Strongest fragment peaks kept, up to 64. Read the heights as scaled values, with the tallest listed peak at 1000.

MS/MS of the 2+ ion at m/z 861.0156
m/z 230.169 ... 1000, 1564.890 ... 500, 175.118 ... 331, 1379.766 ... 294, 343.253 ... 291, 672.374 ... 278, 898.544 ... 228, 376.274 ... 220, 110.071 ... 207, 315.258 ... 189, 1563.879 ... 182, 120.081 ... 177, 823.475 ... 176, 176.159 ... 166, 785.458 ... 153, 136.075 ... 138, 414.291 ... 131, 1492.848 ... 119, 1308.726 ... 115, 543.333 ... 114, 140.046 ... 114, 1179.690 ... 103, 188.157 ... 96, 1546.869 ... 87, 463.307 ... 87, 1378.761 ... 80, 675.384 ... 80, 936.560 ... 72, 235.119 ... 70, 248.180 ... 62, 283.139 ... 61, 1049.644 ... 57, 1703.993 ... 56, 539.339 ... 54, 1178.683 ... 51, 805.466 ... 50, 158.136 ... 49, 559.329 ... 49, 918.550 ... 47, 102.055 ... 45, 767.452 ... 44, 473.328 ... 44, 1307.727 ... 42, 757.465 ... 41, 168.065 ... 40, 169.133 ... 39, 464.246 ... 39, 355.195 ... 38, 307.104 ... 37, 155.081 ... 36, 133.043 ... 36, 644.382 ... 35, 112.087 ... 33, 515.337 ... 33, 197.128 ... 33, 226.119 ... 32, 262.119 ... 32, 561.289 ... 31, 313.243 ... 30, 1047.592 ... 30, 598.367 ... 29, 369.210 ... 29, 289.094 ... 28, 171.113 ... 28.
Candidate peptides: {"(+229.16)-LAEEILPQGPVAVR": "firm, 99%"}
Mods: a TMT 6/10/11-plex tag on the N-terminus; Theoretical neutral mass: 1720.0086 Da; Error: +4.7 ppm; Share of listed intensity explained: 49%; Bonds covered: 8 of 13; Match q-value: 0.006; Source protein: Uncharacterized protein (NEMVEDRAFT_v1g230812, A7SS28); Location: 245-258; Organism: Nematostella vectensis; Observed mass: 1720.017 Da; Residues whose order the peaks leave open: P7-Q8, G9-V13
Fragment annotation: 230.169 whole tag | 175.118 y1+ | 343.253 b1+ | 672.374 b4+ | 898.544 b6+ | 315.258 a1+ | 823.475 y8+ | 785.458 b5+ | 414.291 b2+ | 543.333 b3+ | 1378.761 y13+ | 936.560 y9+ | 283.139 int(PQG) | 1049.644 y10+ | 1178.683 y11+ | 102.055 immonium E | 767.452 b5-H2O+ | 1307.727 y12+ | 757.465 a5+ | 644.382 a4+ | 112.087 immonium R-NH3 | 515.337 a3+ | 598.367 y6+

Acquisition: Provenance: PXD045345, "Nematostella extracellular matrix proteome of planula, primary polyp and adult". Species: Nematostella vectensis. Conditions of this sample: material: decellularized mesoglea (extracellular matrix). The proteins underwent trypsin digestion. These spectra were measured on Q Exactive.